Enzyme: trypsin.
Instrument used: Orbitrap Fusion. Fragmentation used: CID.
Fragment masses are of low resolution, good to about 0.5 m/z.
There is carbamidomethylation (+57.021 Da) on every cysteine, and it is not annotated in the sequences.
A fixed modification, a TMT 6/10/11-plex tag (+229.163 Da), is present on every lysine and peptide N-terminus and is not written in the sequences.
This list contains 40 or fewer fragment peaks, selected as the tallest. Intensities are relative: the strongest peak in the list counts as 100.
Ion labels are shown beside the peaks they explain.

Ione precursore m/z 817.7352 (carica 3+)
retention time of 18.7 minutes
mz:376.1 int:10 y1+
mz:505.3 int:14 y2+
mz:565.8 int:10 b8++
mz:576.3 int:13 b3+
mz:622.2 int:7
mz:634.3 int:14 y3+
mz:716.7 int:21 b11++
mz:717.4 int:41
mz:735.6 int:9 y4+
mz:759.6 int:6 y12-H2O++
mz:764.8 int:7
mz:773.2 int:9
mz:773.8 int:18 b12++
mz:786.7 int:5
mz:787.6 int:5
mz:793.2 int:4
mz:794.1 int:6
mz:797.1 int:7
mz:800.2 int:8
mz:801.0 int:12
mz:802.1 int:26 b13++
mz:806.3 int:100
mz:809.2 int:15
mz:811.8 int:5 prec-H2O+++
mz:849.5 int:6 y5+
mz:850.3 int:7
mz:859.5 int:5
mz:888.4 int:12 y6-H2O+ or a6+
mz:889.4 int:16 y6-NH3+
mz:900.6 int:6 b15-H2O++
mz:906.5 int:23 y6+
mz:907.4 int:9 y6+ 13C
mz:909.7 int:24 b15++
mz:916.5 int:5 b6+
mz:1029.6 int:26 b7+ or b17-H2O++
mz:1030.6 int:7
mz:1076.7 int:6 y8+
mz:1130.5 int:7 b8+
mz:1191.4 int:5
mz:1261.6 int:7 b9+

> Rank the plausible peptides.
CGEPQDLTMNGLGNTEEK (99%)

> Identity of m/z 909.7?
m/z 909.7 is assigned as b15++, that is, the first 15 residues (CGEPQDLTMNGLGNT), charge 2+.